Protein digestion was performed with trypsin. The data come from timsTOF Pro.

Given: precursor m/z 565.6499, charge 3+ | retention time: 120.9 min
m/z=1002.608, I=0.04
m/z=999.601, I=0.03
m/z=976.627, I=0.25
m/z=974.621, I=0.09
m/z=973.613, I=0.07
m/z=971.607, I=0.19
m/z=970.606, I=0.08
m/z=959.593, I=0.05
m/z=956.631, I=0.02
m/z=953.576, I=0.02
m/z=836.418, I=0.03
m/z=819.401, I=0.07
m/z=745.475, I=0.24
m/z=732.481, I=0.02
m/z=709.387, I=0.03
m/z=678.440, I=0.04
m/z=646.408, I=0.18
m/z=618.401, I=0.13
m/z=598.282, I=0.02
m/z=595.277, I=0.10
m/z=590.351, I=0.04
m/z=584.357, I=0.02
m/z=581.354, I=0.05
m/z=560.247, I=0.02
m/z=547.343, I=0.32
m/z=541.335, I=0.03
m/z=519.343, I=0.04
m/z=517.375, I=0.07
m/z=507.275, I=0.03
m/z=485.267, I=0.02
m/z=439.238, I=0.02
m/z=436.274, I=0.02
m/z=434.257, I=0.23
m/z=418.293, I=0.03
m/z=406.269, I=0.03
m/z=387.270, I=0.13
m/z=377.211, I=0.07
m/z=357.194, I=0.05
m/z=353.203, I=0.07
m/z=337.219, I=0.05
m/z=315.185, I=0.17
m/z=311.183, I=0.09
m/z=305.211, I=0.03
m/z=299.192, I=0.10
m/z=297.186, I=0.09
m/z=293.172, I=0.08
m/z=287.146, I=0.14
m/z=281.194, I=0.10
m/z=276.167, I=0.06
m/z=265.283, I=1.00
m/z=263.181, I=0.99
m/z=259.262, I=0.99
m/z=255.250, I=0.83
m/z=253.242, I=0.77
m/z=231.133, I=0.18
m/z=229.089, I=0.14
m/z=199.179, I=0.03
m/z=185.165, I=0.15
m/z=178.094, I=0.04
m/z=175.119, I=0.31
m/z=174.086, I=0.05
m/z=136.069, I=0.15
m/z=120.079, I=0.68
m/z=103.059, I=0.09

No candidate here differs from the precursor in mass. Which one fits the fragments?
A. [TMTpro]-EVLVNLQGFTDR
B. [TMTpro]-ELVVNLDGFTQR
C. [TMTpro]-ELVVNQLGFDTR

C.

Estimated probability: 99%
Ions assigned:
* 175.119 = y1
* 276.167 = y2
* 595.277 = y5
* 836.418 = y7
* 434.257 = b1
* 547.343 = b2
* 646.408 = b3
* 745.475 = b4
* 819.401 = y7-NH3
* 406.269 = a1
* 519.343 = a2
* 120.079 = immonium F